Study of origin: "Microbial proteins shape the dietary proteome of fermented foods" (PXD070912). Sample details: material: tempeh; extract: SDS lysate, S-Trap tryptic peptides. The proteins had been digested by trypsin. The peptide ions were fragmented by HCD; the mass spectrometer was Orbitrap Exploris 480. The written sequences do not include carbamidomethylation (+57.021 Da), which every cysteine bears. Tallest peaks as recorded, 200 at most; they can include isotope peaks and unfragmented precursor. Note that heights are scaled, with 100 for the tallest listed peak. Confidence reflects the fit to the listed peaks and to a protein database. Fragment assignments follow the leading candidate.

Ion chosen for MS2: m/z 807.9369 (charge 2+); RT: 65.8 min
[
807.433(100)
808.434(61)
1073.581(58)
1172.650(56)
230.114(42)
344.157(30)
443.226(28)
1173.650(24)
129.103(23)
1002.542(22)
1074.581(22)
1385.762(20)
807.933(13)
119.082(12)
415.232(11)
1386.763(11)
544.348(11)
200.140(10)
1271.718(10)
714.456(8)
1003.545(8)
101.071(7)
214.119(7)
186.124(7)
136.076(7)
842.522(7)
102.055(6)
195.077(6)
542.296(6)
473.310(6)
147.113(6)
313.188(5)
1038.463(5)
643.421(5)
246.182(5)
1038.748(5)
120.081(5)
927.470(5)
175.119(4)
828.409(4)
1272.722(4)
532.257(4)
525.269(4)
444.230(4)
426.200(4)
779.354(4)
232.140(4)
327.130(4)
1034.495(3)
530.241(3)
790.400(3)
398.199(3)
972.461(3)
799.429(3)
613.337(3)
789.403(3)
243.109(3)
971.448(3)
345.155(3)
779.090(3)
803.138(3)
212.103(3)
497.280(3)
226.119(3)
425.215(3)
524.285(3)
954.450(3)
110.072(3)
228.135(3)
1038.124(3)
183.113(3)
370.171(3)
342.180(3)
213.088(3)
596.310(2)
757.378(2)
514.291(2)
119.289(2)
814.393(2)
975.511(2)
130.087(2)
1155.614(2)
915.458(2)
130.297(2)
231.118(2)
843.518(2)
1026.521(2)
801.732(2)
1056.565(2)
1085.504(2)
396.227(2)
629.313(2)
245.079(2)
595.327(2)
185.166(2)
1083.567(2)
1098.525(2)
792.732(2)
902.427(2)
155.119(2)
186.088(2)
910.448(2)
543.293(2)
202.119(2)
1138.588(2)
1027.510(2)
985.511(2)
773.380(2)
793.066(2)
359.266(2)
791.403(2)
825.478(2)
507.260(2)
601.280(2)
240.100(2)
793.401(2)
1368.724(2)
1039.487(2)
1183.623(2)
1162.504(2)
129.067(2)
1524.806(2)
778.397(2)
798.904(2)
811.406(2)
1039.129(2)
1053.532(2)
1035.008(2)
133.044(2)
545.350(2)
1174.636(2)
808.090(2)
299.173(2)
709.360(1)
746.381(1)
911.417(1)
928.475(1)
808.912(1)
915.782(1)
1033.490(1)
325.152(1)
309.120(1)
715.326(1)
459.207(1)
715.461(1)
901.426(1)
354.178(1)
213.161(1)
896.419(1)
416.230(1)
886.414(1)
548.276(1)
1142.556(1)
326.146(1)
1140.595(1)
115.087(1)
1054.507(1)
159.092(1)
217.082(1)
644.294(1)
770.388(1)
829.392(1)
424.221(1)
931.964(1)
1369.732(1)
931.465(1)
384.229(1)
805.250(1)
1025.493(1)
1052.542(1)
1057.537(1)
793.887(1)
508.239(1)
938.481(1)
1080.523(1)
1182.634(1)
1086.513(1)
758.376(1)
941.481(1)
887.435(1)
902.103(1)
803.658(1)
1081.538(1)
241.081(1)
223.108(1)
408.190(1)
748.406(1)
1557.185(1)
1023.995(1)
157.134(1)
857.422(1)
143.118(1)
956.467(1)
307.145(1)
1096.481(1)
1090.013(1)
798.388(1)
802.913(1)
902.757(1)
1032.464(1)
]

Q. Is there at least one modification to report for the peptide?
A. No, there is none to report.

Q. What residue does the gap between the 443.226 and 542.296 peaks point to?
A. The gap comes to 99.070. The residue that fits is valine (V), residue mass 99.068.

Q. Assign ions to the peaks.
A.
ion	m/z
y1	147.113
y2	246.182
y3	359.266
y4	473.310
y5	544.348
y6	643.421
y7	714.456
y9	1002.542
y10	1073.581
y11	1172.650
y12	1271.718
y13	1385.762
b2	230.114
b3	344.157
b4	443.226
b5	542.296
b6	613.337
b8	901.426
b9	972.461
b11	1142.556
y1-H2O	129.103
y1-NH3	130.087
y9-NH3	985.511
y11-NH3	1155.614
y13-NH3	1368.724
b2-H2O	212.103
b2-NH3	213.088
b3-H2O	326.146
b3-NH3	327.130
b4-H2O	425.215
b4-NH3	426.200
b5-H2O	524.285
b5-NH3	525.269
b6-H2O	595.327
b6-NH3	596.310
b9-H2O	954.450
b10-NH3	1054.507
a2	202.119
a4	415.232
p-NH3²⁺	799.429
p²⁺	807.933
internal-IV-CO	185.166
internal-AN	186.088
internal-NV-CO	186.124
internal-NI-CO	200.140
internal-IV	213.161
internal-NV	214.119
internal-NI	228.135
internal-QN	243.109
internal-QAV	299.173
internal-NVV	313.188
internal-QNV	342.180
internal-VACQ	459.207
imm. Q	101.071
imm. C(cam)	133.044
b2 iso1	231.118
b4 iso1	444.230
y5 iso1	545.350
y7 iso1	715.461
y9 iso1	1003.545
y10 iso1	1074.581
y11 iso1	1173.650
y12 iso1	1272.722
y13-NH3 iso1	1369.732
y13 iso1	1386.763

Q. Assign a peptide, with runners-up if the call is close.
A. TQNVVACQAVANIVK
Confidence in the match: 99%

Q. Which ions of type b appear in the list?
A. b2, b3, b4, b5, b6, b8, b9 and b11.

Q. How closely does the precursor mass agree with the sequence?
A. The error is +2.1 ppm relative to the theoretical m/z of 807.9352.

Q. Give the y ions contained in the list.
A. y1, y2, y3, y4, y5, y6, y7, y9, y10, y11, y12 and y13.